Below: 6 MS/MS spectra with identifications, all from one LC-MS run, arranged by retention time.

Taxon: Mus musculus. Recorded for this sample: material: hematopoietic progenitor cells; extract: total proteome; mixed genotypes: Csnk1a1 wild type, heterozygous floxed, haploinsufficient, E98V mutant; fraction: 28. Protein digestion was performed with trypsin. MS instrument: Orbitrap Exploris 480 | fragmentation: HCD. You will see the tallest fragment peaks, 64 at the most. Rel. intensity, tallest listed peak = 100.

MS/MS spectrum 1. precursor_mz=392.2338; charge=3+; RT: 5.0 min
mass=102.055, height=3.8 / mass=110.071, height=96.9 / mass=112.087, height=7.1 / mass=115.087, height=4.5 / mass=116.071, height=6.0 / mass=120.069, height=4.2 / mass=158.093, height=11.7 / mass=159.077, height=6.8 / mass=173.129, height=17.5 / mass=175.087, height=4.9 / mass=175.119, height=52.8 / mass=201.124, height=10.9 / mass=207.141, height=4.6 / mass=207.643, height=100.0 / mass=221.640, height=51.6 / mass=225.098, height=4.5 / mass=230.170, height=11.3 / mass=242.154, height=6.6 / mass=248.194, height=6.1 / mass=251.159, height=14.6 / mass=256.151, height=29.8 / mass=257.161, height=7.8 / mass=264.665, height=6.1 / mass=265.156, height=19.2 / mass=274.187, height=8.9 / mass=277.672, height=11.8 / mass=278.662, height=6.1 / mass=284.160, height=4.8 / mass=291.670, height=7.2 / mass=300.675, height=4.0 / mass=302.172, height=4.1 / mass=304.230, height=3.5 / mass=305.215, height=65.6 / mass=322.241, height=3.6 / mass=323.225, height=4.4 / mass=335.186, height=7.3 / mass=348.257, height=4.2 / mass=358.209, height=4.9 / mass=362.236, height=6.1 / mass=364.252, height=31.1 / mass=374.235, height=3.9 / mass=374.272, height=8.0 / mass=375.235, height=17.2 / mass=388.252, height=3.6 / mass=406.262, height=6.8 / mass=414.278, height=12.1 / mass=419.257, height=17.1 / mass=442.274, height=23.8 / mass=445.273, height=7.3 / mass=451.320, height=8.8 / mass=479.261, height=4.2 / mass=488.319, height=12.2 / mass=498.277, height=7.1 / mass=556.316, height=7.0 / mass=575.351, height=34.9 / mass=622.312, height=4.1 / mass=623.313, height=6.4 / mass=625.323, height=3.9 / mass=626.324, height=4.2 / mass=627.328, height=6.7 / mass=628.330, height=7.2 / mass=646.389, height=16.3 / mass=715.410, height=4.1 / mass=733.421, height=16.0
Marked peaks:
- 175.119: y1+
- 274.187: y2+
- 375.235: y3+
- 488.319: y4+
- 575.351: y5+
- 646.389: y6+
- 733.421: y7+
- 442.274: b1+
- 221.640: b1++
- 265.156: b2++
- 300.675: b3++
- 158.093: y1-NH3+
- 257.161: y2-NH3+
- 358.209: y3-NH3+
- 715.410: y7-H2O+
- 256.151: b2-H2O++
- 291.670: b3-H2O++
- 335.186: b4-H2O++
- 414.278: a1+
- 159.077: SA internal
- 173.129: SL-CO internal
- 201.124: SL internal
- 284.160: SLT-H2O internal
- 302.172: SLT internal
- 110.071: imm H
- 112.087: imm R-NH3
- 305.215: tag ion
Proposed peptides:
#1 (tmtpro)-HSASLTVR [99%]
Protein's organism: Mus musculus

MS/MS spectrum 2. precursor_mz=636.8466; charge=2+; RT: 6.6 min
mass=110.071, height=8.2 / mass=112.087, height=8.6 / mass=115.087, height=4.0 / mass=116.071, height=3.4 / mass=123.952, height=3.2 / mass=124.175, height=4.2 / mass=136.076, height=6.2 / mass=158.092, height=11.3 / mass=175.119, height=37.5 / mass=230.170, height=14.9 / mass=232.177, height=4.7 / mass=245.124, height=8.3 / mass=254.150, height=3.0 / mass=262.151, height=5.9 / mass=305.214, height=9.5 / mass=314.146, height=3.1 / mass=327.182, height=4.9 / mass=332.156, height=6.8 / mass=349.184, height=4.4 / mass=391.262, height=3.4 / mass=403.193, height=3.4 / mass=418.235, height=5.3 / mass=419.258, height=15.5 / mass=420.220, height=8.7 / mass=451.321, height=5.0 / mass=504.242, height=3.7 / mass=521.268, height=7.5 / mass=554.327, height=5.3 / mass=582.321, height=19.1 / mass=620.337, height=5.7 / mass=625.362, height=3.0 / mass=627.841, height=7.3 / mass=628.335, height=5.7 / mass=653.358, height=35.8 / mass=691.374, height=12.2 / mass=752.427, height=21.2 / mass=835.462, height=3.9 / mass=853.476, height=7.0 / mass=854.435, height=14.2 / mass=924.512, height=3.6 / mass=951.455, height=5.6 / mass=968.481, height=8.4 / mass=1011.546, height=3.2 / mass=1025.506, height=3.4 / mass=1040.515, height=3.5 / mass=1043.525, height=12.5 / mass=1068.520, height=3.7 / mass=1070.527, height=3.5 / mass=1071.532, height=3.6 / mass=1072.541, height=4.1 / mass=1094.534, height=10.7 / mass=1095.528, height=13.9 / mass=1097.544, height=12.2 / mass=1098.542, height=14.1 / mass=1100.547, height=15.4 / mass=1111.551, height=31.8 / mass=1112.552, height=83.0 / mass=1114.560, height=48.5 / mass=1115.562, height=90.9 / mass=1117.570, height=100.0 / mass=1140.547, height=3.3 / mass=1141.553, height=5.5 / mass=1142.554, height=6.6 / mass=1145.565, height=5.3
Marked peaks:
- 175.119: y1+
- 262.151: y2+
- 349.184: y3+
- 420.220: y4+
- 521.268: y5+
- 620.337: y6+
- 691.374: y7+
- 854.435: y8+
- 419.258: b1+
- 582.321: b2+
- 653.358: b3+
- 752.427: b4+
- 853.476: b5+
- 924.512: b6+
- 1011.546: b7+
- 158.092: y1-NH3+
- 245.124: y2-NH3+
- 332.156: y3-NH3+
- 403.193: y4-NH3+
- 504.242: y5-NH3+
- 835.462: b5-H2O+
- 391.262: a1+
- 554.327: a2+
- 625.362: a3+
- 627.841: p-H2O++
- 628.335: p-NH3++
- 112.087: imm R-NH3
- 136.076: imm Y
- 305.214: tag ion
Proposed peptides:
#1 (tmtpro)-NYAVTASSR [99%]
Protein's organism: Mus musculus

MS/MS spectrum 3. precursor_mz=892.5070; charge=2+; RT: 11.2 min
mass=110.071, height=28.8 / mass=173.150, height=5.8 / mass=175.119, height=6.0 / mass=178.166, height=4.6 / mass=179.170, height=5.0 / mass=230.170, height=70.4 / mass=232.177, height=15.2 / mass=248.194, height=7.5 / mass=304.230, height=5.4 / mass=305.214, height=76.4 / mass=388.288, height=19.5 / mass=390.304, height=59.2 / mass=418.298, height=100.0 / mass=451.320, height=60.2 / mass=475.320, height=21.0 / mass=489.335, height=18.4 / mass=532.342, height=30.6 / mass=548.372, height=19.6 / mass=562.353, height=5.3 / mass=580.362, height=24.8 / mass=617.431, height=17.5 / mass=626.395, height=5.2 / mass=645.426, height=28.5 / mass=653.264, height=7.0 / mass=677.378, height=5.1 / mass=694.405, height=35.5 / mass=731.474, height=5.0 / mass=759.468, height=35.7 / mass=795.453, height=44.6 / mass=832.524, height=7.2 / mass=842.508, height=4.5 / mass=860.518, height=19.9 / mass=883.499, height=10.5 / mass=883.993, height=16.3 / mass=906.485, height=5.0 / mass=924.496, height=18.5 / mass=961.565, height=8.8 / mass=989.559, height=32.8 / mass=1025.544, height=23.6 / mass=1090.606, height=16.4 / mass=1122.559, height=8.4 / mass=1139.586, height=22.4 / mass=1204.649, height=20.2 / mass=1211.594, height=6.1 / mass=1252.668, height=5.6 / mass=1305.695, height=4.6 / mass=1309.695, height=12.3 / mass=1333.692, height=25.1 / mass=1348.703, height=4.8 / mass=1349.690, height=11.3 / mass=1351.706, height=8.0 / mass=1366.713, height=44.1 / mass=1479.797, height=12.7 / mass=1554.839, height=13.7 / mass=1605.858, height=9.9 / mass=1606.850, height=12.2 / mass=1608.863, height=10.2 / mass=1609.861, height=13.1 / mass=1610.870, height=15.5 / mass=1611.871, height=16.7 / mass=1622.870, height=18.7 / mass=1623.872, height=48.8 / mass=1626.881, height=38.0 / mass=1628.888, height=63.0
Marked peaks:
- 451.320: y1+
- 580.362: y2+
- 694.405: y3+
- 795.453: y4+
- 924.496: y5+
- 1025.544: y6+
- 1139.586: y7+
- 1252.668: y8+
- 1309.695: y9+
- 1366.713: y10+
- 418.298: b1+
- 475.320: b2+
- 532.342: b3+
- 645.426: b4+
- 759.468: b5+
- 860.518: b6+
- 989.559: b7+
- 1090.606: b8+
- 1204.649: b9+
- 1333.692: b10+
- 562.353: y2-H2O+
- 677.378: y3-NH3+
- 906.485: y5-H2O+
- 1122.559: y7-NH3+
- 1348.703: y10-H2O+
- 1349.690: y10-NH3+
- 842.508: b6-H2O+
- 390.304: a1+
- 617.431: a4+
- 731.474: a5+
- 832.524: a6+
- 961.565: a7+
- 1305.695: a10+
- 883.499: p-H2O++
- 883.993: p-NH3++
- 305.214: tag ion
Proposed peptides:
#1 (tmtpro)-IGGLNTETNEK(tmtpro) [99%]

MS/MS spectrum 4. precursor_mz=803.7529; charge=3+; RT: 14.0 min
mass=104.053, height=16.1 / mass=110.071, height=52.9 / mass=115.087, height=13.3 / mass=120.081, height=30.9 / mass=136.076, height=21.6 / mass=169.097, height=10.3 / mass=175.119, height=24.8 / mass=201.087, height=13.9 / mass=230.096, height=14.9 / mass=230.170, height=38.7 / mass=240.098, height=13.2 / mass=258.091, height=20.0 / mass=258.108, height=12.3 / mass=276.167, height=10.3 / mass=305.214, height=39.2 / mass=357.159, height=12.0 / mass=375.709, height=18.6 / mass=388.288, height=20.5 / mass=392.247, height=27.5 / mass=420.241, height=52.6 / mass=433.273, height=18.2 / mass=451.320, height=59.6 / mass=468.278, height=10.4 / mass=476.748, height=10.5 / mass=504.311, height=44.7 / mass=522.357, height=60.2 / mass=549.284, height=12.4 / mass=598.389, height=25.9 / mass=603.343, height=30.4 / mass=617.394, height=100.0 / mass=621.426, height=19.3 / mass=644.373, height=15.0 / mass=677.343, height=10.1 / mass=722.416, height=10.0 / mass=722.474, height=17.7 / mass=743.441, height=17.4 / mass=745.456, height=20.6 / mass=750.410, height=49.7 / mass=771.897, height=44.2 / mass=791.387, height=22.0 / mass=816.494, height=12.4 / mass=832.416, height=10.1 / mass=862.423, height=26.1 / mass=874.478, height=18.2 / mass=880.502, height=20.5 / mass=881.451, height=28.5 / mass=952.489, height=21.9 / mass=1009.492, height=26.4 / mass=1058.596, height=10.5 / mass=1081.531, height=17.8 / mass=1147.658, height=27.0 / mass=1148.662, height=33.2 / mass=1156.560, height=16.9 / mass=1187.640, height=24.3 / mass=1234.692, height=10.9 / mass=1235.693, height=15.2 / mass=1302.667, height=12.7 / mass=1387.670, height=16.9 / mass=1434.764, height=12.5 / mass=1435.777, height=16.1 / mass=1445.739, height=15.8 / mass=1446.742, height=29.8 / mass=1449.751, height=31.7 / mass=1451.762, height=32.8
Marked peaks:
- 451.320: y1+
- 522.357: y2+
- 621.426: y3+
- 722.474: y4+
- 392.247: b1+
- 603.343: b3+
- 750.410: b4+
- 881.451: b5+
- 952.489: b6+
- 1081.531: b7+
- 722.416: a4+
- 104.053: imm M
- 120.081: imm F
- 136.076: imm Y
- 305.214: tag ion
Proposed peptides:
#1 (tmtpro)-SPNFMAEQEYNATVAK(tmtpro) selected as M+1 [99%]
Protein's organism: Mus musculus

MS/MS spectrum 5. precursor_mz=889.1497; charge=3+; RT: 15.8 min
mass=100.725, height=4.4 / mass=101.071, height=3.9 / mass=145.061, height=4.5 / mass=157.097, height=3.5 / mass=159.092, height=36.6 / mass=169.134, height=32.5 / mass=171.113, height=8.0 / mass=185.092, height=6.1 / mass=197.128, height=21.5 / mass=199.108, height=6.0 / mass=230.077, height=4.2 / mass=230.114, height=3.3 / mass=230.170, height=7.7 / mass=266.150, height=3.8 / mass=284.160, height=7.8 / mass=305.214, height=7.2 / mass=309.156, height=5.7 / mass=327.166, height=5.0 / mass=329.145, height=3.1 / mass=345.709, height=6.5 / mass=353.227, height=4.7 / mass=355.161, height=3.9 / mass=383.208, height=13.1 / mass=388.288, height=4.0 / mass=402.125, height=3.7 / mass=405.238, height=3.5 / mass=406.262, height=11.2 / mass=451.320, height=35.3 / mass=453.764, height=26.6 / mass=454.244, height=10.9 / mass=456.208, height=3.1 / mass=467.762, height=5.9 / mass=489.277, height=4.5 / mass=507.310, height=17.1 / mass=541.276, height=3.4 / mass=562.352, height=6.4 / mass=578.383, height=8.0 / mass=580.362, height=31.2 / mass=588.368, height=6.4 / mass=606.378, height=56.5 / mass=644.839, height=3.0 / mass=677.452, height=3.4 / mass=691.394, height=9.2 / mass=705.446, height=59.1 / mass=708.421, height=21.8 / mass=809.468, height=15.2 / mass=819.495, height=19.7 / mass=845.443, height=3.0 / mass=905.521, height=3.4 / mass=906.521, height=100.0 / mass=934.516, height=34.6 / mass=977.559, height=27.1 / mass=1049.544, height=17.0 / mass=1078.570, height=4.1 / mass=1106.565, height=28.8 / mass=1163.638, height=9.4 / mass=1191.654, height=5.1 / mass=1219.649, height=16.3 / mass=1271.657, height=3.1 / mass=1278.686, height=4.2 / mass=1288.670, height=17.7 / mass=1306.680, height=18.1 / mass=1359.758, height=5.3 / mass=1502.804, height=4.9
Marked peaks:
- 451.320: y1+
- 580.362: y2+
- 708.421: y3+
- 809.468: y4+
- 405.238: y4++
- 906.521: y5+
- 453.764: y5++
- 977.559: y6+
- 489.277: y6++
- 1163.638: y7+
- 1359.758: y9+
- 406.262: b1+
- 507.310: b2+
- 606.378: b3+
- 705.446: b4+
- 819.495: b5+
- 934.516: b6+
- 1049.544: b7+
- 1106.565: b8+
- 1219.649: b9+
- 1306.680: b10+
- 1502.804: b12+
- 562.352: y2-H2O+
- 691.394: y3-NH3+
- 345.709: y3-H2O++
- 588.368: b3-H2O+
- 1288.670: b10-H2O+
- 578.383: a3+
- 677.452: a4+
- 1078.570: a8+
- 1191.654: a9+
- 1278.686: a10+
- 157.097: SP-CO internal
- 169.134: PV-CO internal
- 171.113: GL internal
- 185.092: SP internal
- 197.128: PV internal
- 199.108: PT internal
- 230.077: ND internal
- 230.114: TQ internal
- 266.150: SPV-H2O internal
- 284.160: SPV internal
- 309.156: PTQ-H2O internal
- 327.166: PTQ internal
- 329.145: VND internal
- 383.208: PVW internal
- 402.125: NDN(deam)G internal
- 454.244: PVWA internal
- 456.208: PTQE internal
- 101.071: imm Q
- 159.092: imm W
- 305.214: tag ion
Proposed peptides:
#1 (tmtpro)-TTVVNDN(deam)GLSPVWAPTQEK(tmtpro) [99%]
Protein's organism: Mus musculus

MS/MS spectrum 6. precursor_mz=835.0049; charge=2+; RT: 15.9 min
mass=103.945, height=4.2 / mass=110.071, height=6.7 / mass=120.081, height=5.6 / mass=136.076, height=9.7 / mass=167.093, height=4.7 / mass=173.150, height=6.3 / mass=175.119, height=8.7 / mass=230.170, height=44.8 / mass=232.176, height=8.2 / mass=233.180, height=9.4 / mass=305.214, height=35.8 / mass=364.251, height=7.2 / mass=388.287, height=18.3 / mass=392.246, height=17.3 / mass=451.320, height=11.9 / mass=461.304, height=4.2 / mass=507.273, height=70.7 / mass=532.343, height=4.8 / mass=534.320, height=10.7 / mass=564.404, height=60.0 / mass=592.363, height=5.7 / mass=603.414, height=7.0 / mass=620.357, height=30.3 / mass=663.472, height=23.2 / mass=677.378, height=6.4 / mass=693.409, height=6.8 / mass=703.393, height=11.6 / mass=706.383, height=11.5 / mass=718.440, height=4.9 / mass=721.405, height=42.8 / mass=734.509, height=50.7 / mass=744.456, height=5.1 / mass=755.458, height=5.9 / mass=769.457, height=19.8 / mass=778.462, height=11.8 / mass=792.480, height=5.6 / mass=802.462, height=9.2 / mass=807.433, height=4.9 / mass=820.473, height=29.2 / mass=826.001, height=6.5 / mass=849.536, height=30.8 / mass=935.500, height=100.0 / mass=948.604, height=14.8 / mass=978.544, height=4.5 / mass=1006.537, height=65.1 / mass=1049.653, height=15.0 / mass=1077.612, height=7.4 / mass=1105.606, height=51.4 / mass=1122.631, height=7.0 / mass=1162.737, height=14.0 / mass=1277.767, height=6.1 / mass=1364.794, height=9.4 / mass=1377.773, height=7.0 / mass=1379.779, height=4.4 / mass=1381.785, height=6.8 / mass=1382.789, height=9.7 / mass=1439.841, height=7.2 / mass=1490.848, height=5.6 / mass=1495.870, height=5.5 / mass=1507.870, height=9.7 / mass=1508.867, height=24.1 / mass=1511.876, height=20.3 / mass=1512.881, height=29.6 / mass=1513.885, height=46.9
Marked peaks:
- 564.404: y2+
- 663.472: y3+
- 734.509: y4+
- 849.536: y5+
- 948.604: y6+
- 1049.653: y7+
- 1162.737: y8+
- 1277.767: y9+
- 392.246: b1+
- 507.273: b2+
- 620.357: b3+
- 721.405: b4+
- 820.473: b5+
- 935.500: b6+
- 1006.537: b7+
- 1105.606: b8+
- 769.457: b9++
- 703.393: b4-H2O+
- 802.462: b5-H2O+
- 364.251: a1+
- 592.363: a3+
- 693.409: a4+
- 792.480: a5+
- 978.544: a7+
- 1077.612: a8+
- 826.001: p-H2O++
- 603.414: AVK(tmtpro) internal
- 718.440: DAVK(tmtpro) internal
- 305.214: tag ion
Proposed peptides:
#1 (tmtpro)-SDLTVDAVK(tmtpro)L [99%]
Protein's organism: Mus musculus